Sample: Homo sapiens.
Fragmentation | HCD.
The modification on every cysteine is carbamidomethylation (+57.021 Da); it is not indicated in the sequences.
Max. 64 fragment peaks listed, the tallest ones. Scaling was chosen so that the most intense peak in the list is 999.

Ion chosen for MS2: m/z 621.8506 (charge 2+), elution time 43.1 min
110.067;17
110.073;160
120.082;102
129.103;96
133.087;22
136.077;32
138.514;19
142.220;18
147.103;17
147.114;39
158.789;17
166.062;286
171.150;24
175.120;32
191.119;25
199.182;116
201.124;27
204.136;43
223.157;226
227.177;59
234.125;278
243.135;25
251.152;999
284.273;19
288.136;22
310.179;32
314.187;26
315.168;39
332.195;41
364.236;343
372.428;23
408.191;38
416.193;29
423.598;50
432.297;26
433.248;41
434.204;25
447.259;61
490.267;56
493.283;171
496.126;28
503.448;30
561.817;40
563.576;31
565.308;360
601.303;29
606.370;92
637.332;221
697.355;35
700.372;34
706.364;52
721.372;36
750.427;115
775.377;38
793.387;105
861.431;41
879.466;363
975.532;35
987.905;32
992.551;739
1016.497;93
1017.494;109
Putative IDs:
#1 LHIEIFGTQGK (prob. 0.99)
Calculated monoisotopic mass: 1241.6768 Da
Mass error: +7.9 ppm
Intensity explained: 68%
Bonds covered: 10 of 10
Protein: Activin receptor type-1 (ACVR1, Q04771)
Taxon: Homo sapiens
Order not fixed by the main ion series: none
Peak identities:
* 110.073 = immonium H
* 120.082 = immonium F
* 129.103 = y1-H2O
* 147.114 = y1
* 204.136 = y2
* 223.157 = a2
* 243.135 = internal-IE
* 251.152 = b2
* 314.187 = y3-H2O
* 315.168 = y3-NH3
* 332.195 = y3
* 364.236 = b3
* 433.248 = y4
* 434.204 = internal-FGTQ
* 490.267 = y5
* 493.283 = b4
* 565.308 = y10++
* 606.370 = b5
* 637.332 = y6
* 750.427 = y7
* 879.466 = y8
* 975.532 = y9-NH3
* 992.551 = y9